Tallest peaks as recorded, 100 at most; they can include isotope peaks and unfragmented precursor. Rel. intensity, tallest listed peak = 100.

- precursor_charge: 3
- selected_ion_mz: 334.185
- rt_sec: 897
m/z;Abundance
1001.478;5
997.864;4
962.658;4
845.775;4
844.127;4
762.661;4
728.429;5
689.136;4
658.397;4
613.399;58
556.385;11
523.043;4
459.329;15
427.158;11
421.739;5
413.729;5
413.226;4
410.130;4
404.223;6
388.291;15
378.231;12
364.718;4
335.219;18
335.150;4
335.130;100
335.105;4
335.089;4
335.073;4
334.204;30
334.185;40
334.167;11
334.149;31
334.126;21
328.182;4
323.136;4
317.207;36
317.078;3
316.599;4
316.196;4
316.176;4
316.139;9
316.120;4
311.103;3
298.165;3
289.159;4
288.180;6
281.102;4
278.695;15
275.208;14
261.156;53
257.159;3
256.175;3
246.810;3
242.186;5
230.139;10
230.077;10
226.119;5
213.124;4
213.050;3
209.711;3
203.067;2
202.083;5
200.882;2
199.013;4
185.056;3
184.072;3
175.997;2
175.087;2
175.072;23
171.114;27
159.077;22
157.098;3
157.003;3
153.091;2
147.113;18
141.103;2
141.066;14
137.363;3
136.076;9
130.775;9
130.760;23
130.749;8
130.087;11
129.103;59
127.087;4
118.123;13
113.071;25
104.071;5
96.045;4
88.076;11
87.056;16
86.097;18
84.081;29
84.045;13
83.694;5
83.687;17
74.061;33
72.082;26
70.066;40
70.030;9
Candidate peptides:
1. GTNDGPALKK 99%
Mods: none; Chemical formula: C42H73N13O15; Theoretical neutral mass: 999.5349 Da; Intensity explained: 38%; Bond coverage: 8 of 9; Neutral mass: 999.533 Da; Order not fixed by the main ion series: G1-T2
Fragment matches:
ion	m/z
y1	147.113
y1(2+)	74.061
y2	275.208
y3	388.291
y4	459.329
y5	556.385
y5(2+)	278.695
y6	613.399
y7	728.429
y7(2+)	364.718
y8(2+)	421.739
b2	159.077
y1-18	129.103
y1-17	130.087
y8-17(2+)	413.226
b2-18	141.066
b5-18	427.158
p-18(3+)	328.182
p(3+)	334.185
internal GPA	226.119
imm. P	70.066
imm. K-17	84.081
imm. L/I	86.097
imm. N	87.056

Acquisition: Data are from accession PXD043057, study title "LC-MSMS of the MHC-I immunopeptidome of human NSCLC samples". Sample from Homo sapiens. The sample: material: lung tumor tissue; clinical group: non-small cell lung carcinoma; extract: MHC class I immunoprecipitation (W6/32), eluted peptides. No protease was used to prepare these peptides. The spectra were recorded on orbitrap.